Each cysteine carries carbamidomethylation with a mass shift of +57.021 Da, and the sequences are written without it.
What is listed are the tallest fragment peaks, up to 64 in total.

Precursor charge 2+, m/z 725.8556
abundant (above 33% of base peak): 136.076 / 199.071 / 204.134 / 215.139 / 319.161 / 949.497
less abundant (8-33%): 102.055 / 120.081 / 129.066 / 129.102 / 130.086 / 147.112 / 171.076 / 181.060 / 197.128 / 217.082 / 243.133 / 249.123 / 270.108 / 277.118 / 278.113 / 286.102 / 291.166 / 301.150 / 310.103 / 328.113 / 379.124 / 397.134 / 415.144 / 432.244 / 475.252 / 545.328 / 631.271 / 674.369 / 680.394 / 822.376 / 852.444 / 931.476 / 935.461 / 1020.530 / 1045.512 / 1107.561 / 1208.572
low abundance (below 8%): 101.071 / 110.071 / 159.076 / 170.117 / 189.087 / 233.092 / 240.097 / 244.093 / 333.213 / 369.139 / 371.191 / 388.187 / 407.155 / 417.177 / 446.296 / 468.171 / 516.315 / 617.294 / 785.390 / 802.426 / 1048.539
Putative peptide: EIYNEQELLN(+0.98)GK (confidence 0.99)
PTMs: deamidation on N10
Molecular formula: C63H99N15O24
Calculated mass: 1449.6987 Da
Matched intensity: 47%
Bond coverage: 10 of 11
Neutral mass: 1449.697 Da
Order taken from the database: E1-I2
Peak labels: y1 = 147.112, y2 = 204.134, y3 = 319.161, y4 = 432.244, y5 = 545.328, y6 = 674.369, y7 = 802.426, y8 = 931.476, y9 = 1045.512, y10 = 1208.572, b2 = 243.133, y1-H2O = 129.102, y1-NH3 = 130.086, y3-H2O = 301.150, b3-H2O = 388.187, b5-H2O = 631.271, a1 = 102.055, a2 = 215.139, NE internal = 244.093, YN internal = 278.113, QEL internal = 371.191, YNE internal = 407.155, Q immonium = 101.071, Y immonium = 136.076

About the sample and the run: The specimen is from Dicentrarchus labrax. European seabass juveniles were fed plant-based diets with four dietary methionine levels (0.77%, 1%, 1.36% and 1.66% w/w; 1% is the reference diet) for 85 days in triplicate tanks. Liver proteomes of three fish per tank (nine per diet) were compared by label-free shotgun proteomics to assess the hepatic response to methionine supplementation. Recorded for this sample: material: liver; time: 85 days of feeding. Proteolysis was carried out with trypsin. Spectra from Q Exactive.